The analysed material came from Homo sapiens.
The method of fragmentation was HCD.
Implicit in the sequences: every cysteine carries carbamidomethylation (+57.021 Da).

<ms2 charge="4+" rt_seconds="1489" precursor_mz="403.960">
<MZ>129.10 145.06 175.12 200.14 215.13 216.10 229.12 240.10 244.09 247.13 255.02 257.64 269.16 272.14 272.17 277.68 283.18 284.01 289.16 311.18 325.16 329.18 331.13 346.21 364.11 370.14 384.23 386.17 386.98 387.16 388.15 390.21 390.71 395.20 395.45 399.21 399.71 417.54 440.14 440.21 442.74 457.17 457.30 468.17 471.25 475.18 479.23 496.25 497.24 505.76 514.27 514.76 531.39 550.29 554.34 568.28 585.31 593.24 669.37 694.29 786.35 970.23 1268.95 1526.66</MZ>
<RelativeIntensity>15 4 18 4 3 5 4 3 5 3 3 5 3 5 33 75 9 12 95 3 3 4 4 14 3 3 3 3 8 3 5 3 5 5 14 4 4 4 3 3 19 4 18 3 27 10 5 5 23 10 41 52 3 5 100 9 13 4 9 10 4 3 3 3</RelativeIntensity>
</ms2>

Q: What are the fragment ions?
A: 175.12 -> y1+ +R, 272.17 -> y2+ +P, 457.30 -> y4+ +GK, 554.34 -> y5+ +P, 277.68 -> y5++, 669.37 -> y6+ +D, 442.74 -> y8++ +SQ, 471.25 -> y9++ +G, 514.76 -> y10++ +S, 200.14 -> b2+ +KA, 329.18 -> b3+ +E, 229.12 -> b4++ +Q, 514.27 -> b5+ +G, 257.64 -> b5++, 585.31 -> b6+ +A, 269.16 -> y5-NH3++, 390.21 -> y7-H2O++, 390.71 -> y7-NH3++, 505.76 -> y10-H2O++, 311.18 -> b3-H2O+, 440.21 -> b4-NH3+, 496.25 -> b5-H2O+, 497.24 -> b5-NH3+, 568.28 -> b6-NH3+, 145.06 -> int. SG, 216.10 -> int. SQ, 244.09 -> int. QD, 283.18 -> int. PGK, 331.13 -> int. SQD, 386.17 -> int. AEQG, 388.15 -> int. GSQD

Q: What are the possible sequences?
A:
1. KAEQGASGSQDPGKPR (prob. 99%)

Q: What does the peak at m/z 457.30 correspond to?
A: The m/z 457.30 peak is y4+, meaning the last 4 residues (GKPR), charge 1+.